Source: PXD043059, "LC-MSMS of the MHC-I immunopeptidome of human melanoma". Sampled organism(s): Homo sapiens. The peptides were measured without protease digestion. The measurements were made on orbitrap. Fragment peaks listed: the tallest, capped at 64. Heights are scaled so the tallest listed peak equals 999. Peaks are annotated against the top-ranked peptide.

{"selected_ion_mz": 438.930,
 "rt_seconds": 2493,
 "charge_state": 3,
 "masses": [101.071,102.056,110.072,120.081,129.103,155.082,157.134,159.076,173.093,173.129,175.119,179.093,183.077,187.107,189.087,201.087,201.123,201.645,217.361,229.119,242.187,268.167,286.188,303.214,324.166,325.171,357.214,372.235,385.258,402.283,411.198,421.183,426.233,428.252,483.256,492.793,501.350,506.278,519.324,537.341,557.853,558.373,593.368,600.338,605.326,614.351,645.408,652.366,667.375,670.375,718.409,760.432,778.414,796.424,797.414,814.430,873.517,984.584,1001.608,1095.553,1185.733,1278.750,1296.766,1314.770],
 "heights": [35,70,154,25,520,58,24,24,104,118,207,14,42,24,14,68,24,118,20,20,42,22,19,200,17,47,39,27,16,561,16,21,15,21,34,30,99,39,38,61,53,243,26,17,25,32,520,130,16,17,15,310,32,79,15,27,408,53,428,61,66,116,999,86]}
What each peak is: 102.056 (a1), 173.093 (a2), 175.119 (y1), 183.077 (b2-H2O), 201.087 (b2), 201.123 (int. LD-CO), 201.645 (y3(2+)), 229.119 (int. LD), 242.187 (int. IK), 286.188 (y2-NH3), 303.214 (y2), 357.214 (int. KLD), 372.235 (y10(3+)), 385.258 (y3-NH3), 402.283 (y3), 428.252 (y8-H2O(2+)), 492.793 (y9-NH3(2+)), 501.350 (y4), 537.341 (b5-H2O), 557.853 (y10(2+)), 558.373 (y5), 593.368 (y11(2+)), 645.408 (y6), 652.366 (b6-H2O), 670.375 (b6), 760.432 (y7), 796.424 (b8-H2O), 797.414 (b8-NH3), 814.430 (b8), 873.517 (y8), 984.584 (y9-NH3), 1001.608 (y9), 1185.733 (y11), 1314.770 (prec)
Ranked matches: {"EAIKLDSGVVKR": 0.99}
PTMs: none; Molecular formula: C57H103N17O18; Bond coverage: 11 of 11; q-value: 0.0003; Protein match: Serine/threonine-protein kinase DCLK2 (DCLK2, Q8N568); Position in protein: 233-244; Measured neutral mass: 1313.768 Da; Order taken from the database: none